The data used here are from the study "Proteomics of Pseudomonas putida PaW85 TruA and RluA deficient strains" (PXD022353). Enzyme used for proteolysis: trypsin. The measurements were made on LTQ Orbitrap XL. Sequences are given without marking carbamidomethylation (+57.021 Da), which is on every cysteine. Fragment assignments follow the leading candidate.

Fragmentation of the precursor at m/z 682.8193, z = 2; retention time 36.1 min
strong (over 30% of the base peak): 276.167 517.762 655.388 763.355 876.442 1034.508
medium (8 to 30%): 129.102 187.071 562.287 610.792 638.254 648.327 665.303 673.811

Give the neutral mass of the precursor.
1363.624 Da, obtained as 2 × (m/z − 1.00728).

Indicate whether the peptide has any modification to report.
Reportable modification: yes; deamidation on Q11.

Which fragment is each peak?
276.167 = y2, 648.327 = y5, 763.355 = y6, 876.442 = y7, 1034.508 = y9, 517.762 = y9²⁺, 610.792 = y11²⁺, 673.811 = prec-H2O²⁺, 187.071 = GE internal

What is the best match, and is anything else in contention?
GSGESALDKDQ(+0.98)TR
Probability: 98%